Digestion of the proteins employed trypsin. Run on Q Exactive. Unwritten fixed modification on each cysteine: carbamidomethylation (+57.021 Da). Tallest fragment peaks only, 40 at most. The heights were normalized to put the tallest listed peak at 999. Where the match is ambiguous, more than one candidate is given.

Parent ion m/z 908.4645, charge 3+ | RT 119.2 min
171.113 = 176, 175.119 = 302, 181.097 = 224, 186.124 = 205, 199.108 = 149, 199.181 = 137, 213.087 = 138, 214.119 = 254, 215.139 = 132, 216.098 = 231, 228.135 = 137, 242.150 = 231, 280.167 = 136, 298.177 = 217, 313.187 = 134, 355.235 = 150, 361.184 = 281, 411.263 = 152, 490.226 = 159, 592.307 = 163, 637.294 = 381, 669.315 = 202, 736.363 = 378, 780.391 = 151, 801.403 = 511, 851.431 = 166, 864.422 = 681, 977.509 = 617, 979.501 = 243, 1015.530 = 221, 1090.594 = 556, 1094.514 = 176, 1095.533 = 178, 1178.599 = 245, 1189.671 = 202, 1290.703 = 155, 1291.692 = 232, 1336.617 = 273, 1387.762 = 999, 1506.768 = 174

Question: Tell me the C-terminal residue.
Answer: Residue: arginine (R).

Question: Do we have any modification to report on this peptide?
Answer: No, there is none to report.

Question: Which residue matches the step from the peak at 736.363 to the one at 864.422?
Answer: Observed 128.059, residue mass 128.059, matched to glutamine (Q).

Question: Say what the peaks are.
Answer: 175.119 is y1 +R; 361.184 is y3 +GE; 181.097 is y3²⁺; 490.226 is y4 +E; 637.294 is y5 +F; 736.363 is y6 +V; 864.422 is y7 +Q; 977.509 is y8 +I; 1090.594 is y9 +L; 1189.671 is y10 +V; 1290.703 is y11 +T; 1387.762 is y12 +P; 592.307 is b5; 780.391 is b7 +ST; 851.431 is b8 +A; 1094.514 is b10 +QD; 1336.617 is b12 +NQ; 199.108 is b2-NH3; 214.119 is b4-H2O²⁺; 216.098 is int SQ; 228.135 is int QV; 242.150 is int IQ; 280.167 is int PTV-H2O; 298.177 is int PTV; 355.235 is int LIQ; 411.263 is int PTVL

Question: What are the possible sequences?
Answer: {"KSQTFSTAQDNQPTVLIQVFEGER": "high"}

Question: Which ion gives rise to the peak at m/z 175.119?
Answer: At m/z 175.119: y1, corresponding to the last residue (R), charge 1+.

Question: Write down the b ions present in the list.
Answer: b5, b7, b8, b10 and b12.

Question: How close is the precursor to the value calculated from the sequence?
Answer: Theoretical m/z = 908.4594, thus error = +5.7 ppm.

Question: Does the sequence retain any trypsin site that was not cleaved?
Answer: It contains 1, located after K1.